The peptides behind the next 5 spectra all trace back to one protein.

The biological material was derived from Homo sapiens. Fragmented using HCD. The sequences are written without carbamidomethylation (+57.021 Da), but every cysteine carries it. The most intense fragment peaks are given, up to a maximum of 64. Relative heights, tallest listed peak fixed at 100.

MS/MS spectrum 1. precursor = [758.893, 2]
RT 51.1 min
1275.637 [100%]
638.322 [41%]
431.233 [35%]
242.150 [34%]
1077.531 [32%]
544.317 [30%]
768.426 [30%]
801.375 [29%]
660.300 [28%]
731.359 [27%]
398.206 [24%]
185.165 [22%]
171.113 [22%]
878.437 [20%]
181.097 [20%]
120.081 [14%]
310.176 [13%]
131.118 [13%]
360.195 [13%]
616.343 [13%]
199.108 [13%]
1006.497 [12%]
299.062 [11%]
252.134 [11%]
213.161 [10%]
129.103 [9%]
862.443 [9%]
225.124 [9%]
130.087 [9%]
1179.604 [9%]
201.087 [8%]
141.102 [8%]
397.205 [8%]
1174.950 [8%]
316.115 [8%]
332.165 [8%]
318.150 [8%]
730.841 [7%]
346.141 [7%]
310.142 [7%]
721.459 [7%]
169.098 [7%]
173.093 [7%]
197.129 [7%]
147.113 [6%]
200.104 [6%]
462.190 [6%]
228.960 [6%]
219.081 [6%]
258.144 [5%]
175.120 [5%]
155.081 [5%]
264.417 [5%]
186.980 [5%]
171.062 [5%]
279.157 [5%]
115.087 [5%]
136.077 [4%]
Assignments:
175.120 y1
616.343 y5
878.437 y7
1006.497 y8
1077.531 y9
1275.637 y11
638.322 y11^2+
242.150 b2
225.124 b2-NH3
398.206 int. QPTA
660.300 int. PTAQFD
120.081 Imm-F
Best hit: LQPTAQFDAQELR
Probability: 99%

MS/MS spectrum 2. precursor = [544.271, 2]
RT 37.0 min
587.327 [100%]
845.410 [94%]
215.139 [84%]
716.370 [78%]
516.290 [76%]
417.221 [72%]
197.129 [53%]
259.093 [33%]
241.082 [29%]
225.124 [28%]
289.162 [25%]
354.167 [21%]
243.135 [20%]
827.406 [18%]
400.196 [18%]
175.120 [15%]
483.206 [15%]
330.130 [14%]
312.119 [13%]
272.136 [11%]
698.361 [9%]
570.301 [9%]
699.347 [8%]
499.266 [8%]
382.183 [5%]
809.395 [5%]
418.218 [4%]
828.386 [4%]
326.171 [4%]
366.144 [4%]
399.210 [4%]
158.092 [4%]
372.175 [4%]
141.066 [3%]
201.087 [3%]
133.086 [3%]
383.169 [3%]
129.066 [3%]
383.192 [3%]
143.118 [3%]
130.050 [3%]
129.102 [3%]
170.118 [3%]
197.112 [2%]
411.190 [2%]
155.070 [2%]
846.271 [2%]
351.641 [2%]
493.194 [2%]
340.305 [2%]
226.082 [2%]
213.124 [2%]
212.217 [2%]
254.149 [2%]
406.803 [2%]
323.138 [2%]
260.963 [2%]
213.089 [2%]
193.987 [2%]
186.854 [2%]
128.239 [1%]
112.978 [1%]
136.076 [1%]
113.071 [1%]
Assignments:
175.120 y1
289.162 y2
417.221 y3
516.290 y4
587.327 y5
716.370 y6
845.410 y7
243.135 b2
372.175 b3
158.092 y1-NH3
272.136 y2-NH3
399.210 y3-H2O
400.196 y3-NH3
499.266 y4-NH3
570.301 y5-NH3
698.361 y6-H2O
699.347 y6-NH3
827.406 y7-H2O
828.386 y7-NH3
225.124 b2-H2O
354.167 b3-H2O
483.206 b4-H2O
215.139 a2
201.087 int. EA
241.082 int. EE-H2O
259.093 int. EE
312.119 int. EEA-H2O
330.130 int. EEA
Best hit: ELEEAVQNR
Probability: 99%

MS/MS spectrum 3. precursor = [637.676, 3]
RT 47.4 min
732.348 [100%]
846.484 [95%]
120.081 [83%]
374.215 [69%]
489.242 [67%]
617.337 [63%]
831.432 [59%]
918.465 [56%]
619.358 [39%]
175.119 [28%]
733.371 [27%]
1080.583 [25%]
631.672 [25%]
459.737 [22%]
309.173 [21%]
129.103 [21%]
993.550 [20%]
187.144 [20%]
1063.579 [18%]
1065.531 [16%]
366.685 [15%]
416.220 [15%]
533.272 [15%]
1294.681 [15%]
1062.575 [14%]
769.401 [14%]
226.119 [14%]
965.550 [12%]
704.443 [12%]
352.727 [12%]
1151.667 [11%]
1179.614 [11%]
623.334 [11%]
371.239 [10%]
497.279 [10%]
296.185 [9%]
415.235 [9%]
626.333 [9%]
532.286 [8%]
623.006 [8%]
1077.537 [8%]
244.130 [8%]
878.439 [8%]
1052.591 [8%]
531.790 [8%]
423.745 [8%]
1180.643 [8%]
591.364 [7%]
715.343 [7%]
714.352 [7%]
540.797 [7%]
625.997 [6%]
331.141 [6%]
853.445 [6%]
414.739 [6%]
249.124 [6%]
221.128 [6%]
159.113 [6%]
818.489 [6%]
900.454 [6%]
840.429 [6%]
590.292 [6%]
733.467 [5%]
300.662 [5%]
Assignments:
175.119 y1
374.215 y3
489.242 y4
617.337 y5
309.173 y5^2+
366.685 y6^2+
831.432 y7
416.220 y7^2+
918.465 y8
459.737 y8^2+
1065.531 y9
533.272 y9^2+
590.292 y10^2+
371.239 b3
619.358 b5
846.484 b7
423.745 b7^2+
993.550 b8
497.279 b8^2+
1080.583 b9
540.797 b9^2+
1294.681 b11
769.401 b13^2+
300.662 y5-NH3^2+
714.352 y6-H2O
715.343 y6-NH3
900.454 y8-H2O
840.429 y14-NH3^2+
414.739 b7-H2O^2+
415.235 b7-NH3^2+
1062.575 b9-H2O
531.790 b9-H2O^2+
532.286 b9-NH3^2+
187.144 a2
591.364 a5
818.489 a7
1052.591 a9
631.672 prec-H2O^3+
221.128 int. TF-CO
244.130 int. DK
249.124 int. TF
120.081 Imm-F
1063.579 b9-H2O M+1
Best hit: TLRTFLNFSVDKDAQR
Probability: 99%

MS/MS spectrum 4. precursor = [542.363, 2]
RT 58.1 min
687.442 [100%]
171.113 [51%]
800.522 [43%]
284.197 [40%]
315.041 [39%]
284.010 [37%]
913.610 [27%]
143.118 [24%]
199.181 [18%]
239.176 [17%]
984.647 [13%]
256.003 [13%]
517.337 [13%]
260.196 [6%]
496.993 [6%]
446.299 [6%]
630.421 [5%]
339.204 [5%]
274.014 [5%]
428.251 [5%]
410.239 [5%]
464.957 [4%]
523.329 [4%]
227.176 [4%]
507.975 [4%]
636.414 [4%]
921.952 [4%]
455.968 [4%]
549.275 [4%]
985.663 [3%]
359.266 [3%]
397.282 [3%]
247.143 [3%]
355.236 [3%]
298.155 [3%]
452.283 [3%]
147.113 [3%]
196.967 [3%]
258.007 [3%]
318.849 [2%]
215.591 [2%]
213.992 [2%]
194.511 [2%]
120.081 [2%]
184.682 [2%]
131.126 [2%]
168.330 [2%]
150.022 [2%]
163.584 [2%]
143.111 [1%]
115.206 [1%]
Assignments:
147.113 y1
260.196 y2
359.266 y3
446.299 y4
517.337 y5
630.421 y6
687.442 y7
800.522 y8
913.610 y9
984.647 y10
171.113 b2
284.197 b3
397.282 b4
143.118 a2
199.181 int. LL-CO
227.176 int. LL
355.236 int. ALLG
Best hit: VALLGLASVIK
Probability: 99%

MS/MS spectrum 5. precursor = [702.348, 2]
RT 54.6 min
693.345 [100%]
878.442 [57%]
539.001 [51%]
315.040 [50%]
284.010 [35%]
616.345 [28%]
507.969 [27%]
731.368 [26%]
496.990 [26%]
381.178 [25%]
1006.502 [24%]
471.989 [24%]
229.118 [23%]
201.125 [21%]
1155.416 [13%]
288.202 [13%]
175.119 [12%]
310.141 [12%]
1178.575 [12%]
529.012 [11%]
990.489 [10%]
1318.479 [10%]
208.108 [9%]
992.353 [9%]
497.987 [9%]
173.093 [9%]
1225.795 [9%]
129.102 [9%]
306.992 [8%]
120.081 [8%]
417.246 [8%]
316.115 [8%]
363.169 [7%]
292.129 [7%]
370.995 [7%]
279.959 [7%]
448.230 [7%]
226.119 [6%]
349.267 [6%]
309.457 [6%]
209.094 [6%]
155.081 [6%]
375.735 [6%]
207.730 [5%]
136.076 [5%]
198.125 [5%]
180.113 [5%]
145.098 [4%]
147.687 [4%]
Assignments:
175.119 y1
288.202 y2
417.246 y3
616.345 y5
731.368 y6
878.442 y7
1006.502 y8
1178.575 y10
226.119 b2
208.108 b2-H2O
209.094 b2-NH3
310.141 b3-NH3
381.178 b4-NH3
198.125 a2
693.345 prec-H2O^2+
145.098 int. TA-CO
155.081 int. TA-H2O
173.093 int. TA
120.081 Imm-F
Best hit: QPTAQFDAQELR
Probability: 99%

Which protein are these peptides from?
Annexin A9 (ANXA9, O76027).

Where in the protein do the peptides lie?
TLRTFLNFSVDKDAQR (34-49), LQPTAQFDAQELR (111-123), QPTAQFDAQELR (112-123), ELEEAVQNR (244-252), VALLGLASVIK (259-269).

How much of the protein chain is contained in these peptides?
49/345 residues (14%).